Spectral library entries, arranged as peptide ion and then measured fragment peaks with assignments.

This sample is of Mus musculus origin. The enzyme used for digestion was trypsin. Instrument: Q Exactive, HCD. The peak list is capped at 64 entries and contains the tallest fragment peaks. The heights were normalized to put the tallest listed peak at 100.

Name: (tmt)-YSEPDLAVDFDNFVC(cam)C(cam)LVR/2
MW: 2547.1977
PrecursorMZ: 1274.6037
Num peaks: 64
116.071 2
120.081 6 imm(F)
136.076 4 imm(Y)
158.093 6 y1-NH3
173.150 5
175.119 26 y1
176.160 5
178.064 2
185.092 2 internal-PD-CO
186.153 8
188.160 10
213.088 7 internal-PD
229.186 2
230.170 100 intact tag
235.108 2 internal-DF-CO
246.128 3
246.156 9
263.103 2 internal-DF
315.259 9
321.070 3 internal-C(cam)C(cam)
326.172 4 internal-PDL
343.144 2
343.254 11
365.239 20 a1
376.116 2
393.233 33 b1
397.209 2 internal-PDLA
434.153 5 internal-C(cam)C(cam)L
444.302 4
452.271 10 a2
462.255 6 b2-H2O
472.298 11
480.265 30 b2
503.258 5
547.302 5 y4
573.344 2
581.314 25 a3
591.299 5 b3-H2O
609.308 38 b3
616.386 2
688.372 31
690.307 2 y5-NH3
707.332 2 y5
715.408 12
801.455 6
821.388 34 b5
830.436 2
831.444 2
870.476 2
888.485 2
889.492 2
905.518 2
934.474 8 b6
998.538 4
1005.505 9 b7
1016.543 5
1067.512 17 y8
1219.599 5 b9
1329.610 7 y10
1419.672 2
1445.627 2
1481.699 2 b11
1728.826 2
1940.895 2
How sure: secure, 99%

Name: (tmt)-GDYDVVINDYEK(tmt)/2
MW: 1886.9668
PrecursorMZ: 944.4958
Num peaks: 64
100.097 5
110.072 56
120.081 9
136.076 14 imm(Y)
158.092 5
173.150 3
175.119 19
176.160 7
186.153 9
188.160 11
201.123 6
209.140 8
212.103 5
213.123 5
229.118 5
230.170 100 intact tag
248.181 4
285.135 3
287.192 10 b1
288.204 21
304.162 20
330.234 9
345.197 9
348.156 5
376.276 67 y1
402.219 54 b2
441.225 7
487.308 6 y2-H2O
505.318 17 y2
523.268 7
537.258 9
565.282 7 b3
608.857 3
644.311 24
651.283 6
668.383 38 y3
680.309 92 b4
700.393 9
716.415 9
717.415 10
721.372 6
728.340 10
751.385 6 a5
773.394 8
779.376 28 b5
783.409 6 y4
850.451 3 a6
865.428 11
878.446 26 b6
880.437 6
897.453 13 y5
903.536 5
908.466 7
935.494 30 precursor-H2O 2+
936.462 28
956.451 21
991.531 5 b7
992.528 6 y6-H2O
1010.532 7 y6
1011.539 7 y6 isotope
1109.603 6 y7
1208.668 5 y8
1220.595 8 b9
1731.829 5
How sure: secure, 99%

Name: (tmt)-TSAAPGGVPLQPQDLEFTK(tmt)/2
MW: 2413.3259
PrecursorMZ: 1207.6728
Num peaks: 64
101.072 4 imm(Q)
120.081 3 imm(F)
155.082 2 internal-PG
173.150 3
176.160 9
183.150 16 internal-PL-CO
186.153 2
188.160 5
211.144 8 internal-PL
212.103 12 internal-PGG
226.119 3 internal-QP
228.171 3
229.130 2
230.170 68 intact tag
259.197 3
283.177 11
287.192 4
303.223 9 a1
311.171 8 internal-PGGV
331.218 21 b1
339.202 17 internal-PLQ
341.146 12 internal-PQD
365.238 3
374.224 3
376.276 28 y1
390.255 13 a2
393.233 4
400.239 8 b2-H2O
418.250 48 b2
459.277 5
461.293 30 a3
471.278 14 b3-H2O
473.329 3
477.324 20 y2
489.287 100 b3
532.330 21 a4
542.314 2 b4-H2O
559.318 3
560.325 93 b4
565.262 2
583.274 3 internal-PQDLE
624.393 19 y3
657.375 3 b5
679.343 3 internal-PLQPQD
714.402 3 b6
715.404 3 y10-H2O 2+
744.867 3
753.430 8 y4
771.419 29 b7
802.722 3
842.499 16 a8
866.517 19 y5
870.486 30 b8
939.631 3
981.543 5 y6
1319.326 3
1544.848 3 y11
1545.846 8
1644.475 3
1688.422 3
1704.063 4
1774.855 3
1983.233 3
2149.303 3
How sure: secure, 99%

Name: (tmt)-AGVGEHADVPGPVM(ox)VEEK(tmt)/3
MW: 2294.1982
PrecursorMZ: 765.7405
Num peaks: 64
110.072 50 imm(H)
155.082 12 internal-PG
169.134 20 internal-VP-CO
175.119 4
176.160 3
188.160 3
197.129 7 internal-VP
209.103 4 internal-HA
219.116 3
230.171 35 intact tag
248.181 11
252.135 4 internal-PGP
273.213 3 a1
280.166 3
301.208 5 b1
306.120 7 internal-GEH-H2O
313.243 3
323.208 14
324.131 11 internal-GEH
344.164 6 internal-PVM(ox)
351.203 7 internal-VPGP
358.229 7 b2
367.711 4
376.276 30 y1
376.717 10
381.709 6 b6-H2O 2+
390.714 53 b6 2+
426.233 11 b7 2+
429.303 6 a3
434.240 11
457.298 11 b3
474.741 7 b8-H2O 2+
483.247 3
483.746 100 b8 2+
487.307 3 y2-H2O
505.319 21 y2
506.798 4
510.195 3
510.277 2
514.319 12 b4
519.284 5
533.279 5 b9 2+
583.836 5 y9-CH4SO 2+
615.367 13 a5
615.834 10 y9 2+
634.362 31 y3
643.362 59 b5
669.888 4
701.864 4
733.430 23 y4
733.917 4
752.428 3 a6
780.421 6 b6
816.468 21 y5-CH4SO
851.458 3 b7
880.465 4 y5
915.538 4 y6-CH4SO
966.486 37 b8
1012.592 5 y7-CH4SO
1037.558 3 a9
1065.554 6 b9
1069.616 3 y8-CH4SO
1070.615 3 y8-CH4SO isotope
1166.663 9 y9-CH4SO
How sure: secure, 99%